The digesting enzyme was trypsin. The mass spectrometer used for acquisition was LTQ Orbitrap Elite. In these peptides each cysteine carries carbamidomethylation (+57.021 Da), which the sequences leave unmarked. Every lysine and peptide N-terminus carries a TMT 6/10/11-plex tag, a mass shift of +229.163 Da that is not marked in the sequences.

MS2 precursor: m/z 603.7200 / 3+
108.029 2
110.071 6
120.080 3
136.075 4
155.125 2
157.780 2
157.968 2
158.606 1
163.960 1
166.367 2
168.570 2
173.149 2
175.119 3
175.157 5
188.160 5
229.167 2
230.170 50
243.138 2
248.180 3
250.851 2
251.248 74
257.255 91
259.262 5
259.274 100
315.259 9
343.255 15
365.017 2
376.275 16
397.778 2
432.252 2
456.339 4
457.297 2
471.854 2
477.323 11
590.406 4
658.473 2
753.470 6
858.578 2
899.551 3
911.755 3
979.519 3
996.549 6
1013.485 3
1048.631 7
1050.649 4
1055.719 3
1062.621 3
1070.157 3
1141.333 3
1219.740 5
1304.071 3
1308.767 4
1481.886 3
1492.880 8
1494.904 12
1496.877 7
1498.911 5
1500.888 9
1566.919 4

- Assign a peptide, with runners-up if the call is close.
  IIKNEYITK - secure, 99%

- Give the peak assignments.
  imm(Y) 136.075; intact tag 230.170; a1 315.259; b1 343.255; y1 376.275; b2 456.339; y2 477.323; y3 590.406; y4 753.470; y6-NH3 979.519; y6 996.549; b6 1219.740

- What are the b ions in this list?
  b1, b2 and b6.

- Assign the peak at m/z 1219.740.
  It is b6 at m/z 1219.740: the first 6 residues (IIKNEY), charge 1+.

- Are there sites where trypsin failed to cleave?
  missed=1; after K3.